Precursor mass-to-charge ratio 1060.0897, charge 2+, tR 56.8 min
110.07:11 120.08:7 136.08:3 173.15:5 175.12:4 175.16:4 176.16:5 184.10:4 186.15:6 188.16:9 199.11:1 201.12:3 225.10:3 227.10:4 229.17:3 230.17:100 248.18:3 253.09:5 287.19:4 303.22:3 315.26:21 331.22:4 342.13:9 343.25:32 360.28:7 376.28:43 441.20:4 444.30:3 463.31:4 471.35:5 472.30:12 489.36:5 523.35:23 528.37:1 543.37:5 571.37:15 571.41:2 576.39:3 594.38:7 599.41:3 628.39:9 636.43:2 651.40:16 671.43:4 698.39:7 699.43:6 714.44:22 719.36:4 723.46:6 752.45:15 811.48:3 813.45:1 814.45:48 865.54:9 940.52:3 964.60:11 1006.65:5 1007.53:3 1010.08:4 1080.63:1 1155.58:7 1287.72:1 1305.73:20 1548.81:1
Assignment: (tmt)-LK(succ)GADPEDVITGAFK(tmt)
Chance of being right: 0.90
Chemical formula: C90[13C]8H157N19[15N]2O30
Calculated monoisotopic mass: 2118.1614 Da
Explained intensity: 69%
Precursor neutral mass: 2118.165 Da
Stretches of unproven order: P6-D8
Ions assigned: imm F 120.08; internal PE-CO 199.11; internal PE 227.10; intact tag 230.17; a1 315.26; internal DPE 342.13; b1 343.25; y1 376.28; internal PEDV 441.20; y2 523.35; a2 543.37; b2 571.37; y3 594.38; b3 628.39; y4 651.40; b4 699.43; y5 752.45; b5 814.45; y6 865.54; y7 964.60; b8 1155.58; y10-H2O 1287.72; y10 1305.73; y13 1548.81

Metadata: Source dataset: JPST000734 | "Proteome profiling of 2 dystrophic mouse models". The material is from Mus musculus. Sample conditions: strain: C57BL/6 background; material: tibialis anterior muscle; health: mixed: healthy and Duchenne muscular dystrophy models; time: 80 weeks of age; multiplexed genotypes: wild type, mdx, mdx52 (3 mice each); fraction: IEF fraction 18. The enzyme used for digestion was trypsin. Acquisition details: instrument Q Exactive, fragmentation HCD.